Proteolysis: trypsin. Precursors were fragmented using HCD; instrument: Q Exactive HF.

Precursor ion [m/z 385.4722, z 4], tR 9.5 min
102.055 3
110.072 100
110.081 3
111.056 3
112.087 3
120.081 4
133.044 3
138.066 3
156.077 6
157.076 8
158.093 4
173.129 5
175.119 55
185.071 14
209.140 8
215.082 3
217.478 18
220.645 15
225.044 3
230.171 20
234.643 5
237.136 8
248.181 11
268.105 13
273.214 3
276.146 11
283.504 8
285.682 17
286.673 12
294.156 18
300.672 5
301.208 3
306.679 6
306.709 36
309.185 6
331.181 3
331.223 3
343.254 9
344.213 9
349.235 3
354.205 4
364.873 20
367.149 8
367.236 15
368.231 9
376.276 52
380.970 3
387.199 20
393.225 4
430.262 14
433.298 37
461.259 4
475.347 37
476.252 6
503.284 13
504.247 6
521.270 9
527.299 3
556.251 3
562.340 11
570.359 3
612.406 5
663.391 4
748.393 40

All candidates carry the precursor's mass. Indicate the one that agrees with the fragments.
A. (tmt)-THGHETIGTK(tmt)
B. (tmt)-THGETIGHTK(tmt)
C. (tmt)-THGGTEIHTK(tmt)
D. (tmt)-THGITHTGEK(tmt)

Answer: D
The counts of b and y ions that match are 3 for A, 3 for B, 3 for C and 5 for D.

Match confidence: high
Peak identities:
- 376.276: y1
- 562.340: y3
- 663.391: y4
- 331.223: b1
- 234.643: b2^2
- 527.299: y8-18^2
- 380.970: prec-18^4
- 102.055: imm(E)
- 110.072: imm(H)
- 230.171: cleaved tag